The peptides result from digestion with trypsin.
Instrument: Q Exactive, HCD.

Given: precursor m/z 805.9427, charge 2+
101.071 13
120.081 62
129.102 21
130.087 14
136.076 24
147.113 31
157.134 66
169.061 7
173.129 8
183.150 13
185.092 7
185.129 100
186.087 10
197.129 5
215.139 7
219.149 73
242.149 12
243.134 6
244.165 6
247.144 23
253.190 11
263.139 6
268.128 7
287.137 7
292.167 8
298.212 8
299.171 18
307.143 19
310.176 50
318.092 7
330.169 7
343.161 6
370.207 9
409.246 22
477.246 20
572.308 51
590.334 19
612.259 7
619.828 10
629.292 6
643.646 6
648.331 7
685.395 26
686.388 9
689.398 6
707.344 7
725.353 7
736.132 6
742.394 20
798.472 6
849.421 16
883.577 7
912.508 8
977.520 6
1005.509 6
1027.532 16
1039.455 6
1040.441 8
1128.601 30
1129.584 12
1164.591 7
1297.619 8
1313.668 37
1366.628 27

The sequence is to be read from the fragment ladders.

The uncharged mass of the precursor at m/z 805.9427 (2+) is 1609.871 Da.

Beginning at water plus a proton (19.018), read the y ions from the C-terminus:
y1 147.113: +128.095 = K
y2 310.176: +163.063 = Y
y3 409.246: +99.070 = V
y4 572.308: +163.062 = Y
y5 685.395: +113.087 = L/I
y6 798.472: +113.077 = L/I
y7 912.508: +114.036 = N
y8 1027.532: +115.024 = D
y? 1313.668: +286.136 = a gap, left open
What remains between the final y ion and the whole peptide (MH+)? 297.21 = a gap, left open

Reading from the N-terminal end, the b series starts at a proton (1.007):
b2 185.129: +184.122 = possibly A + L/I
b3 298.212: +113.083 = L/I

The steps fix (184.122 Da)L(286.136 Da)DNLLYVYK, where a mass stands for residues that they leave open. L is written for L/I.

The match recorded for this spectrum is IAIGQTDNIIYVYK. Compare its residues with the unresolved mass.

184.122: IA, 184.121 by calculation
286.136: GQT, 286.128 by calculation
Total: 1609.872 Da calculated, 1609.871 Da from the precursor.

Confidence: 99%
Annotated peaks:
b2: 185.129
a2: 157.134
y4: 572.308
y2: 310.176
y11: 1313.668
y1: 147.113
y9: 1128.601
y5: 685.395
immonium Y: 136.076
y3: 409.246
y1-H2O: 129.102
internal-IGQ: 299.171
y8: 1027.532
y1-NH3: 130.087
immonium Q: 101.071
internal-AIG: 242.149
internal-GQ: 186.087
y10-H2O^2: 619.828
internal-AIGQ: 370.207
b3: 298.212
y7: 912.508
y2-H2O: 292.167
internal-GQT: 287.137
y11-H2O^2: 648.331
internal-DNI: 343.161
y6: 798.472
internal-YV: 263.139